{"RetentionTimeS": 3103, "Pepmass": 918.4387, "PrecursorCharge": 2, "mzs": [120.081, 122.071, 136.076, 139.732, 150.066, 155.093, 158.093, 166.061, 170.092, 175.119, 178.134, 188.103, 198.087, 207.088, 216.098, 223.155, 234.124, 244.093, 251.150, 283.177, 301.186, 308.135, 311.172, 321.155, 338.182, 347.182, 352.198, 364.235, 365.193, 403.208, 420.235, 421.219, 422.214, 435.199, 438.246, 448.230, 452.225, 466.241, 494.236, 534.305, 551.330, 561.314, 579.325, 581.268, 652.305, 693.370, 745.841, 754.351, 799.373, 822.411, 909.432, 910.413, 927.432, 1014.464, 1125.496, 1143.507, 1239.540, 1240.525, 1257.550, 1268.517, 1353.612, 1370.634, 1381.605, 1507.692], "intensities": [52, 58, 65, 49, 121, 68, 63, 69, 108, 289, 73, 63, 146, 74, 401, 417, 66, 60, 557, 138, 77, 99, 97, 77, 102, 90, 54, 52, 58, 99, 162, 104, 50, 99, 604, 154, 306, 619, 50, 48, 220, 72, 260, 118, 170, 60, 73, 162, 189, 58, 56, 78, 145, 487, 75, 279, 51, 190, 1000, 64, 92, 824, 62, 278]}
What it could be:
  GGTLHLNESQFAENYR: 99%
Elemental formula: C79H118N24O27
Theoretical neutral mass: 1834.8598 Da
Mass error: +1.6 ppm
From protein: Oligopeptide/dipeptide ABC transporter, periplasmic peptide-binding protein, putative (TDE_0985, Q73P15)
Residues: 87-102
Protein's organism: Treponema denticola
Neutral mass: 1834.863 Da
Annotated peaks: y1 175.119; y2 338.182; y3 452.225; y4 581.268; y5 652.305; y6 799.373; y7 927.432; y8 1014.464; y9 1143.507; y10 1257.550; y11 1370.634; y12 1507.692; y12(2+) 754.351; b3 216.098; b5 466.241; b6 579.325; b7 693.370; b8 822.411; y1-NH3 158.093; y2-NH3 321.155; y3-NH3 435.199; y7-NH3 910.413; y9-H2O 1125.496; y10-H2O 1239.540; y10-NH3 1240.525; y11-NH3 1353.612; y12-NH3(2+) 745.841; b3-H2O 198.087; b4-H2O 311.172; b5-H2O 448.230; b6-H2O 561.314; a3 188.103; a5 438.246; a6 551.330; internal-LH-CO 223.155; internal-NE 244.093; internal-LH 251.150; internal-TLH 352.198; internal-LHL 364.235; internal-HLN 365.193; internal-HLNE 494.236; Imm-F 120.081; Imm-Y 136.076

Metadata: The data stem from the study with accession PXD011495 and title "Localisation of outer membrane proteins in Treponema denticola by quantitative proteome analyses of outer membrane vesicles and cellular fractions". In terms of species, the sample is from Treponema denticola ATCC 35405. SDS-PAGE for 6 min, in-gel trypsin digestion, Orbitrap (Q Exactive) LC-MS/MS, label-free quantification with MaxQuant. Sample conditions: strain: ATCC 35405. Proteins were cut into peptides with trypsin. The mass spectrometer used was Q Exactive, with HCD as the fragmentation method.